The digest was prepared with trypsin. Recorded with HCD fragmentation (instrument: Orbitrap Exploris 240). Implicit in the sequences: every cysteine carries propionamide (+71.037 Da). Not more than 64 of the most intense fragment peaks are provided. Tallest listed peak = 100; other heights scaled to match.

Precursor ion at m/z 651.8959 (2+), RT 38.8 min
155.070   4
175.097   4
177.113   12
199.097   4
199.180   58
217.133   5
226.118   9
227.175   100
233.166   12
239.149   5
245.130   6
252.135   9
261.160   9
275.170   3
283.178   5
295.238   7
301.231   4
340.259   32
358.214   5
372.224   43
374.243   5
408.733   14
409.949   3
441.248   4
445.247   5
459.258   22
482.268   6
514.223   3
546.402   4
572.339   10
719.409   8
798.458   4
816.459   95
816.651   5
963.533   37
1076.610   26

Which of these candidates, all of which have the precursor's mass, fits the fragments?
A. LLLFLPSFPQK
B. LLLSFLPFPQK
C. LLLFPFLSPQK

Option C. Matched b and y ions: 9 for A, 7 for B and 12 for C.

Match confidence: 99%
Peaks accounted for: [(199.180, "a2"), (217.133, "int FP-CO"), (226.118, "int PQ"), (227.175, "b2"), (233.166, "int LF-CO"), (245.130, "int FP"), (261.160, "int LF"), (275.170, "y2"), (340.259, "b3"), (358.214, "int LFP"), (372.224, "y3"), (374.243, "int LLF"), (408.733, "y7 2+"), (441.248, "y4-H2O"), (445.247, "int PFLS"), (459.258, "y4"), (482.268, "y8 2+"), (572.339, "y5"), (719.409, "y6"), (798.458, "y7-H2O"), (816.459, "y7"), (963.533, "y8"), (1076.610, "y9")]